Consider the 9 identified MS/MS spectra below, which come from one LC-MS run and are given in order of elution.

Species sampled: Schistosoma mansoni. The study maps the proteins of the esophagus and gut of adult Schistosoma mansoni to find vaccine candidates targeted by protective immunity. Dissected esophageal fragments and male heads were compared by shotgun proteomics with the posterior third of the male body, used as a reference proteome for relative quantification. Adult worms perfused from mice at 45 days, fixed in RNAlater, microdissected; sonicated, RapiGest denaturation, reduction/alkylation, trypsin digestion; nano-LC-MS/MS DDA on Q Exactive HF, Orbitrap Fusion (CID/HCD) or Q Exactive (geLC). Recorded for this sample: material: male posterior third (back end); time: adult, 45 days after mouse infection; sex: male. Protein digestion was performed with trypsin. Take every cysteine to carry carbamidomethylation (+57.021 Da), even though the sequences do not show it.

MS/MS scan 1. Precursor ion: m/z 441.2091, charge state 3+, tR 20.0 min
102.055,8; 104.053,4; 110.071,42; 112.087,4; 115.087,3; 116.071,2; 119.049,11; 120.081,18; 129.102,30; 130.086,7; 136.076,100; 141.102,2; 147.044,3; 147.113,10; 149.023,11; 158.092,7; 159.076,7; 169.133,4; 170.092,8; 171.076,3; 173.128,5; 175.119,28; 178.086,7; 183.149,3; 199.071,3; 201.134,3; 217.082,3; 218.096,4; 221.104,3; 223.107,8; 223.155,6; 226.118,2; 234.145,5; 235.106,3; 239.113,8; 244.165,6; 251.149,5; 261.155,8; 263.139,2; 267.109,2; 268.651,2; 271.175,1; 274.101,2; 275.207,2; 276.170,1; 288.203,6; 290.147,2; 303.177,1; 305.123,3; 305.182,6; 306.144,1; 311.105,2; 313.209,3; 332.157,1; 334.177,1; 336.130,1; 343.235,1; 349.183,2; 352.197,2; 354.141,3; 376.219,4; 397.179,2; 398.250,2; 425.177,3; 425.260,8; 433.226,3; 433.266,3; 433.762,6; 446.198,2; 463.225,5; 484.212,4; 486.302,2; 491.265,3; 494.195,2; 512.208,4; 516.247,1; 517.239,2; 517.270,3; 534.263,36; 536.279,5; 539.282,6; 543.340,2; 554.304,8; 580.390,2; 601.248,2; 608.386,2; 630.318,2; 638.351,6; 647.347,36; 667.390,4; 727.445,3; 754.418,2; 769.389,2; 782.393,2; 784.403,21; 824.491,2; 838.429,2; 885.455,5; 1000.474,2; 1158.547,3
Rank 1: YSADTHIANSSR
Match probability: 0.99
Peak identities: 136.08 -> immonium Y; 110.07 -> immonium H; 534.26 -> y_5; 647.35 -> y_6; 175.12 -> y_1; 784.40 -> y_7; 223.11 -> a_2; 239.11 -> internal TH; 158.09 -> y_1-17; 159.08 -> internal SA; 223.16 -> internal HI-28; 463.23 -> y_4; 885.46 -> y_8; 251.15 -> internal HI; 112.09 -> immonium R-17; 1158.55 -> y_11; 354.14 -> internal DTH; 217.08 -> internal DT; 199.07 -> internal DT-18; 425.18 -> internal ADTH; 221.10 -> internal TH-18; 349.18 -> y_3; 274.10 -> internal SAD; 517.24 -> y_5-17; 1000.47 -> y_9; 446.20 -> y_4-17; 352.20 -> internal THI; 630.32 -> y_6-17; 332.16 -> y_3-17; 516.25 -> y_5-18; 336.13 -> internal DTH-18

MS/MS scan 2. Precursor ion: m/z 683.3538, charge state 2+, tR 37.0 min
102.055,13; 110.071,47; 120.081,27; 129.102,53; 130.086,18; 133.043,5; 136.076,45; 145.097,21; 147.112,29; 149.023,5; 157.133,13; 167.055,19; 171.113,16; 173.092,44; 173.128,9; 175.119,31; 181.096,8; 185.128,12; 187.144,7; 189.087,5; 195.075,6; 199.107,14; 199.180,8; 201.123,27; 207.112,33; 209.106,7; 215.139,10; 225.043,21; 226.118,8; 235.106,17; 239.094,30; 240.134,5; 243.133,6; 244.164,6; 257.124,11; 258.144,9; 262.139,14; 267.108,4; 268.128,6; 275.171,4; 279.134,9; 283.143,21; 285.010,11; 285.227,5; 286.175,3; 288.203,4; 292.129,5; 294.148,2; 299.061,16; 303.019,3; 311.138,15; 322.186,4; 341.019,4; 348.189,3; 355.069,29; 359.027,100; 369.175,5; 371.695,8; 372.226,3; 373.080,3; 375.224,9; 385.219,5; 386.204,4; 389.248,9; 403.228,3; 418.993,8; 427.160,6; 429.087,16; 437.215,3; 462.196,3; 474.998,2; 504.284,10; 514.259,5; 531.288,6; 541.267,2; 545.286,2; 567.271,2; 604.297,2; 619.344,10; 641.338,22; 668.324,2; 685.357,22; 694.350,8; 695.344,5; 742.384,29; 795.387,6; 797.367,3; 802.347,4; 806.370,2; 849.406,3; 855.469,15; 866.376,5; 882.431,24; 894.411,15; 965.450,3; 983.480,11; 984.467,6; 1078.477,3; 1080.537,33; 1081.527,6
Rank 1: TAIPTSTYQQQK
Match probability: 0.99
Peak identities: 129.10 -> y_1-18; 136.08 -> immonium Y; 173.09 -> b_2; 1080.54 -> y_9; 147.11 -> y_1; 882.43 -> y_7; 145.10 -> a_2; 130.09 -> y_1-17; 983.48 -> y_8; 258.14 -> y_2-17; 694.35 -> y_5; 531.29 -> y_4; 385.22 -> y_3-18; 514.26 -> y_4-17; 386.20 -> y_3-17; 275.17 -> y_2; 403.23 -> y_3; 286.18 -> b_3

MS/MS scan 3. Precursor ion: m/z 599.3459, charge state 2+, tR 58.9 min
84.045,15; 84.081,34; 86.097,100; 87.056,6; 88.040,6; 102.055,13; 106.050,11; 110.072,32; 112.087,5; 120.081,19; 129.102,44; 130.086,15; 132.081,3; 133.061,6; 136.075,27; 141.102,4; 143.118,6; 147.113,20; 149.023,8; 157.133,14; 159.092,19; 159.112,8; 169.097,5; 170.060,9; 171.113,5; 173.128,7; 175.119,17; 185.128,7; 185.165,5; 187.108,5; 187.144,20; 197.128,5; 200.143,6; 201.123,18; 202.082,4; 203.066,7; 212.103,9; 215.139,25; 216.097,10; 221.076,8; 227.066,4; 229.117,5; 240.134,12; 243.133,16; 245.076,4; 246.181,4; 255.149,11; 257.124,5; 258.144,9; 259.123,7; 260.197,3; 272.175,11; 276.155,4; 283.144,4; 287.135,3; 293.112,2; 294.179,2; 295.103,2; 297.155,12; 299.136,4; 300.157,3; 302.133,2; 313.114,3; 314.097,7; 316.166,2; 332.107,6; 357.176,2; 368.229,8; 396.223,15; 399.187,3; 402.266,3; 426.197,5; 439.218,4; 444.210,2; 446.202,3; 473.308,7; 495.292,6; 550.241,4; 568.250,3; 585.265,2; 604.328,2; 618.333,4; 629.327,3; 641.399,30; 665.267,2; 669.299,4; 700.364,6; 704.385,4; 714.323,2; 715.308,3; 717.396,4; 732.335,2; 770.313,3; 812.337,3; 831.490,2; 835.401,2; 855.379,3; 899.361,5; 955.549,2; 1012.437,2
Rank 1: IENSIPAAGVVK
Match probability: 0.99
Peak identities: 86.10 -> immonium L/I; 129.10 -> y_1-18; 84.08 -> immonium K-17; 641.40 -> y_7; 215.14 -> a_2; 147.11 -> y_1; 243.13 -> b_2; 130.09 -> y_1-17; 396.22 -> internal PAAGV; 84.05 -> immonium E-18; 102.06 -> immonium E; 297.16 -> internal PAAG; 240.13 -> internal PAA; 473.31 -> y_5; 495.29 -> internal PAAGVV; 87.06 -> immonium N; 426.20 -> b_4-18; 246.18 -> y_2; 402.27 -> y_4; 357.18 -> b_3; 955.55 -> y_10; 444.21 -> b_4

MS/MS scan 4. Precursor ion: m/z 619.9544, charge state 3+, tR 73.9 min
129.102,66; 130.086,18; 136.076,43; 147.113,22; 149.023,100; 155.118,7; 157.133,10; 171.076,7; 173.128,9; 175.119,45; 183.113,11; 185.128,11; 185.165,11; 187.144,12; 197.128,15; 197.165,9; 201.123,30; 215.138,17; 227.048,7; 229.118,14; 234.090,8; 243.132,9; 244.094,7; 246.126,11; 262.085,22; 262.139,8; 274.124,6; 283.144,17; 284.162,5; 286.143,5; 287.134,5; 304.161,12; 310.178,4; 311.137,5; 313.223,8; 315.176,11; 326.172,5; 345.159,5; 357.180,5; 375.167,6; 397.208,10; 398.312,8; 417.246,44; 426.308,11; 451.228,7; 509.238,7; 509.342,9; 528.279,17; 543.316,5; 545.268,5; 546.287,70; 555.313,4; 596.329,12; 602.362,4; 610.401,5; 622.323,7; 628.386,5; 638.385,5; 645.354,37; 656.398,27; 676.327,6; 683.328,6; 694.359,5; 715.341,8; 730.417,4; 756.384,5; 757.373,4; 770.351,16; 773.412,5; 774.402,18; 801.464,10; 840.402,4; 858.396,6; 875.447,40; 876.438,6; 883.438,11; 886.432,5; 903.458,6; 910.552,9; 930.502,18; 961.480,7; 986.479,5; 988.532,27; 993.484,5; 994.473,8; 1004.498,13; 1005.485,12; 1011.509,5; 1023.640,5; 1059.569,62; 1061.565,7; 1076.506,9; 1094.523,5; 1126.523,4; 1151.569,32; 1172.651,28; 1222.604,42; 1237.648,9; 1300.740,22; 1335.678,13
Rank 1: TCTCLAFTNIREEDK
Match probability: 0.90
Peak identities: 129.10 -> y_1-18; 1222.60 -> y_10; 1151.57 -> y_9; 147.11 -> y_1; 262.09 -> b_2; 130.09 -> y_1-17; 1335.68 -> y_11; 1004.50 -> y_8; 262.14 -> y_2; 234.09 -> a_2; 903.46 -> y_7; 676.33 -> y_5; 986.48 -> y_8-18; 886.43 -> y_7-17

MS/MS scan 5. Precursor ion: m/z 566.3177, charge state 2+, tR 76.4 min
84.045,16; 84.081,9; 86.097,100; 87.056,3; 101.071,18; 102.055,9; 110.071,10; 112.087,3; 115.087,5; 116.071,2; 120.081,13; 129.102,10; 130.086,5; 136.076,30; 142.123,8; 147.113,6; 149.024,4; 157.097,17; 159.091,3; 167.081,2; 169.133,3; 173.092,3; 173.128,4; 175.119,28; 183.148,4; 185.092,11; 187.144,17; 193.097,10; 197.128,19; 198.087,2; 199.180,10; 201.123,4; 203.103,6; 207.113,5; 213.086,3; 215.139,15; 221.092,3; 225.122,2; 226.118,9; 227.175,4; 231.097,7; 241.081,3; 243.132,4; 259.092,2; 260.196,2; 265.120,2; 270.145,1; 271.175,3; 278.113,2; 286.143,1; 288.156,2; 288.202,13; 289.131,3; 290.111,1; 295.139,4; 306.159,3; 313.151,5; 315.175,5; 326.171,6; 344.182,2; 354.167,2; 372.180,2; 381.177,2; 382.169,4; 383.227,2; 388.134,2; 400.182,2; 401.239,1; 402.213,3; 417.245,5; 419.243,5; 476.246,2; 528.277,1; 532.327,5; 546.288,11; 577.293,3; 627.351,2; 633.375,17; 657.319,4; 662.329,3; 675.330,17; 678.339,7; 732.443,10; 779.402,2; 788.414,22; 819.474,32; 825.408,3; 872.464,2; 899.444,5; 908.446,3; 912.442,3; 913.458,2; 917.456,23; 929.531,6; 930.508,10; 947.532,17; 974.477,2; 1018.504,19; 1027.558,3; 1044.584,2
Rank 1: SPQSVTLLMR
Match probability: 0.90
Peak identities: 86.10 -> immonium L/I; 819.47 -> y_7; 175.12 -> y_1; 101.07 -> immonium Q; 947.53 -> y_8; 157.10 -> a_2; 633.38 -> y_5; 84.05 -> immonium Q-17; 185.09 -> b_2; 732.44 -> y_6; 930.51 -> y_8-17; 532.33 -> y_4; 419.24 -> y_3; 313.15 -> b_3; 295.14 -> b_3-18; 382.17 -> b_4-18; 112.09 -> immonium R-17; 289.13 -> y_2-17; 306.16 -> y_2; 402.21 -> y_3-17; 1027.56 -> y_9-17; 167.08 -> b_2-18; 1044.58 -> y_9; 288.16 -> internal SVT; 400.18 -> b_4; 401.24 -> y_7-18^2+; 270.15 -> internal SVT-18
Probable second peptide in the scan: ITELEEELR, 2+, precursor 566.30. Ions: 215.14 -> b_2; 288.20 -> y_2; 344.18 -> b_3; 417.25 -> y_3; 546.29 -> y_4; 675.33 -> y_5; 788.41 -> y_6; 917.46 -> y_7; 1018.50 -> y_8

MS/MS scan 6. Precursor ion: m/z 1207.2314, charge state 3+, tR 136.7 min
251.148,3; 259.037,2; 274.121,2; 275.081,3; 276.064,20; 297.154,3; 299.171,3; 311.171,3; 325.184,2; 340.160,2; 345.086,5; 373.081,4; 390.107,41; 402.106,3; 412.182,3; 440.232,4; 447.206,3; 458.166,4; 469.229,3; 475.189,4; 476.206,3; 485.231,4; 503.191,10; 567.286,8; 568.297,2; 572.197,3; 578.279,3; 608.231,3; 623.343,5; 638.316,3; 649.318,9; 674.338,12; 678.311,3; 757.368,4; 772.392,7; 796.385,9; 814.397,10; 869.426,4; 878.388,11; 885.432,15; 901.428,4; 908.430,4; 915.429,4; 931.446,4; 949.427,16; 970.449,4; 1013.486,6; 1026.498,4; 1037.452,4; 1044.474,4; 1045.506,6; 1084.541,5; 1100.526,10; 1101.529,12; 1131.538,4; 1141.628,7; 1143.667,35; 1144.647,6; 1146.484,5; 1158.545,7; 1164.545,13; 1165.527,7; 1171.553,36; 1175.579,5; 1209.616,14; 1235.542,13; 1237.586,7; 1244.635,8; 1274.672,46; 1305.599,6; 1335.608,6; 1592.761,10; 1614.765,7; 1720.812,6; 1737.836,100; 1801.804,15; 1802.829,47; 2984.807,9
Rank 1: CDNLSADGASVIGLQM[Oxidation]GLPQNQVASQAGM[Oxidation]SFGAHR
Match probability: 0.90
Peak identities: 1737.84 -> y_17-64; 390.11 -> b_3; 1171.55 -> y_22-18^2+; 276.06 -> b_2; 949.43 -> y_9; 885.43 -> y_9-64; 1801.80 -> y_17; 1235.54 -> y_12; 674.34 -> y_6; 1101.53 -> y_11-64 iso1; 878.39 -> y_8; 503.19 -> b_4; 1100.53 -> y_11-64; 814.40 -> y_8-64; 567.29 -> internal PQNQV; 1013.49 -> y_10-64; 440.23 -> y_4; 869.43 -> y_17-64^2+; 373.08 -> b_3-17; 901.43 -> y_17^2+; 757.37 -> y_7-64; 299.17 -> internal GLQ; 340.16 -> internal PQN

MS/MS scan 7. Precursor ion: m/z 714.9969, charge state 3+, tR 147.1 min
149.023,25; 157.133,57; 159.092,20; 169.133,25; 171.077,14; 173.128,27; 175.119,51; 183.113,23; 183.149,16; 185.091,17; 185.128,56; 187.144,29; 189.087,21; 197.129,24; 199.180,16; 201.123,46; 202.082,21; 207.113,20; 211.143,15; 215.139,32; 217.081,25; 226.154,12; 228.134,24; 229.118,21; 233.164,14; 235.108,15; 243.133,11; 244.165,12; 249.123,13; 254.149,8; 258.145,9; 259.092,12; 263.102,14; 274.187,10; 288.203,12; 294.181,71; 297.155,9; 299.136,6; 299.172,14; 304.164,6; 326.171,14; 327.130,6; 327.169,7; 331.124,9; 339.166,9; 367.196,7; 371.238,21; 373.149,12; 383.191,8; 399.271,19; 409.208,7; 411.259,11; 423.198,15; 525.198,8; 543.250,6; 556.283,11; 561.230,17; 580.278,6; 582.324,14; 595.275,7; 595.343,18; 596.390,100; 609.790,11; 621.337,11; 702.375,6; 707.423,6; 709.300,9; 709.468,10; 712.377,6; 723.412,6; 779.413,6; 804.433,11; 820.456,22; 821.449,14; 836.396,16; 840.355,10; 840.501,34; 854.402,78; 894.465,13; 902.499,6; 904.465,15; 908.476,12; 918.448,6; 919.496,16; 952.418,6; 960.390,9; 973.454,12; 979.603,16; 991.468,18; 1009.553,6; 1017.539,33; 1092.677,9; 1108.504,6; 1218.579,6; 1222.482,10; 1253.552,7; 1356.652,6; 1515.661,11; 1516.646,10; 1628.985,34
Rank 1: LALNSEFDFDHPNSFDFK
Match probability: 0.90
Peak identities: 854.40 -> y_7; 294.18 -> y_2; 157.13 -> a_2; 185.13 -> b_2; 991.47 -> y_8; 836.40 -> y_7-18; 973.45 -> y_8-18; 556.28 -> y_4; 1515.66 -> y_12; 409.21 -> y_3; 1253.55 -> y_10

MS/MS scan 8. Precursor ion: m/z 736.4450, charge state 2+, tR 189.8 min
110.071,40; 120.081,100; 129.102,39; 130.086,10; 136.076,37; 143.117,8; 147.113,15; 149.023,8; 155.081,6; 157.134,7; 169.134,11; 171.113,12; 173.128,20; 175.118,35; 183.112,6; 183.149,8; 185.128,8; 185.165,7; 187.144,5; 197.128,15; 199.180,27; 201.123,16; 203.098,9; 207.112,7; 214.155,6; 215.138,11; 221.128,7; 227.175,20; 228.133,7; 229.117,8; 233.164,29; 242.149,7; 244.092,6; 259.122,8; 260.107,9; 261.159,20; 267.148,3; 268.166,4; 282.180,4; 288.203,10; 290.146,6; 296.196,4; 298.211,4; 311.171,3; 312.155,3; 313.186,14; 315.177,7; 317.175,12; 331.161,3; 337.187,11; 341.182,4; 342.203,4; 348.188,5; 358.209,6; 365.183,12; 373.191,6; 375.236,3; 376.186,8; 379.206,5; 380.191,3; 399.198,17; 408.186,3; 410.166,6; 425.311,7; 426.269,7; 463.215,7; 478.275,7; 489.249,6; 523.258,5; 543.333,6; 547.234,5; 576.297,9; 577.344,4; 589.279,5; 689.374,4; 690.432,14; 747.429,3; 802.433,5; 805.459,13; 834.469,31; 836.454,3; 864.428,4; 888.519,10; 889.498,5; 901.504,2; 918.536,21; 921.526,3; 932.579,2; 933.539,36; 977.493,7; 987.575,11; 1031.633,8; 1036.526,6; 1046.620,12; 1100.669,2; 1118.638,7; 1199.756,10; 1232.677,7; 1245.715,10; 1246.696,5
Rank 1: LIAQIVSSITASLR
Match probability: 0.99
Peak identities: 933.54 -> y_9; 175.12 -> y_1; 834.47 -> y_8; 199.18 -> a_2; 227.18 -> b_2; 1046.62 -> y_10; 288.20 -> y_2; 1245.72 -> y_12; 426.27 -> b_4; 358.21 -> y_3-17; 298.21 -> b_3; 747.43 -> y_7; 375.24 -> y_3
Probable second peptide in the scan: IFIDFFILDNSK, 2+, precursor 736.39. Ions: 147.11 -> y_1; 261.16 -> b_2; 348.19 -> y_3; 463.22 -> y_4; 576.30 -> y_5; 836.45 -> y_7

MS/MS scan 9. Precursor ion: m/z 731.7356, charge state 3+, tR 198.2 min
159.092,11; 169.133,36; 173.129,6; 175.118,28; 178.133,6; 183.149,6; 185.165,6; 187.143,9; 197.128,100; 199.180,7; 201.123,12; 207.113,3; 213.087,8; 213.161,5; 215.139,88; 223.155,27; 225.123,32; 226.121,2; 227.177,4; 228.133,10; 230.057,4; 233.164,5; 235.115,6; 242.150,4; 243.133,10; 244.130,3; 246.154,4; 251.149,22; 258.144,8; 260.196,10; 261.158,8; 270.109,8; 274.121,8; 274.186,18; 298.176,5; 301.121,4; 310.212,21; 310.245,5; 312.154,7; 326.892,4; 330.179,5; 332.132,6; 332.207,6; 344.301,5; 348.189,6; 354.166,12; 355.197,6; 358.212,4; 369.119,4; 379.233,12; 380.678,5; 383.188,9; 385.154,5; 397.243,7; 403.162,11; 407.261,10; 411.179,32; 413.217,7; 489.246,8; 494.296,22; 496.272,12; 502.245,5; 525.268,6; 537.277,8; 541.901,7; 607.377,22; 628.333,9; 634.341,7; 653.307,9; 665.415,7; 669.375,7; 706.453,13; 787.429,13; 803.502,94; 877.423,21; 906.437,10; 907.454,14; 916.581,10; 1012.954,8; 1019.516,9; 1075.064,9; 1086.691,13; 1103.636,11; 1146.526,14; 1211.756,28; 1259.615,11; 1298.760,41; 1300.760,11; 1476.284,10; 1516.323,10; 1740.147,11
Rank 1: ELEICIHPDGIIPVLSFLK
Match probability: 0.99
Peak identities: 803.50 -> y_7; 215.14 -> a_2; 1298.76 -> y_12; 225.12 -> b_2-18; 411.18 -> internal CIH; 607.38 -> y_5; 494.30 -> y_4; 877.42 -> b_7-18; 310.21 -> internal IPV; 1146.53 -> b_10-18; 1086.69 -> y_10; 706.45 -> y_6; 354.17 -> b_3-18; 496.27 -> internal PDGII; 403.16 -> internal EIC; 1259.62 -> b_11-18; 916.58 -> y_8; 260.20 -> y_2; 407.26 -> y_3; 243.13 -> b_2; 383.19 -> internal PDGI; 270.11 -> internal PDG; 397.24 -> internal PVLS; 348.19 -> internal LSF; 330.18 -> internal LSF-18; 385.15 -> internal EIC-18